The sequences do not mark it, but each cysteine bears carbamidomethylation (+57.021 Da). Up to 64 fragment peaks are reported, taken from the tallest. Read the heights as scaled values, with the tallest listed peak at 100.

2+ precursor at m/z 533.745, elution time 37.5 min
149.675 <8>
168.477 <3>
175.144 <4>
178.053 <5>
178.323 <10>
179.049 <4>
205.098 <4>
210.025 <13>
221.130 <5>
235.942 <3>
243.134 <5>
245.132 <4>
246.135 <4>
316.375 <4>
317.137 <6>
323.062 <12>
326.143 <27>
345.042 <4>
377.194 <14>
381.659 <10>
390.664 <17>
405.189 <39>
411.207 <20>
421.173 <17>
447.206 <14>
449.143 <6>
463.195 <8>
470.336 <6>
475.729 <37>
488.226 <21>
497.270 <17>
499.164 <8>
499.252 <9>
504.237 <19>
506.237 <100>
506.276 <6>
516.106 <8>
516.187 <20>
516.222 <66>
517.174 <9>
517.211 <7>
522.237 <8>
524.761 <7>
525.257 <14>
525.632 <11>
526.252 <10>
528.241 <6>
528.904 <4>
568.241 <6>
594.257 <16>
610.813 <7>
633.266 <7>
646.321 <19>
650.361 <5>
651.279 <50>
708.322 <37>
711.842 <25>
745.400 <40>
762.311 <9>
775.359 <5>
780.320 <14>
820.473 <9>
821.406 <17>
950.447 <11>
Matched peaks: y1 205.098; y3 421.173; b5 499.252; y4 568.241; b6 646.321; b7 775.359
Putative peptide: VAQEAFESW
How sure: tentative
Observed mass: 1065.475 Da

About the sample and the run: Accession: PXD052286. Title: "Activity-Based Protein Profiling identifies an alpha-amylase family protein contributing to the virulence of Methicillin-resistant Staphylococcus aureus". The material is from Staphylococcus aureus. Live cells labelled with biotinylated probes (2 µM) or DMSO, lysed in RIPA, streptavidin enrichment, on-bead trypsin digestion, C18 cleanup; nanoLC C18 60 min gradient, Orbitrap Exploris 480 DDA Top20; Proteome Discoverer 2.5. Recorded for this sample: strain: USA300 JE2; material: cells; medium: tryptic soy agar with 100 mM MgCl2; time: 24 h growth; extract: streptavidin enrichment of probe-labelled proteins. Protease used: trypsin. MS2 fragmentation method: CID.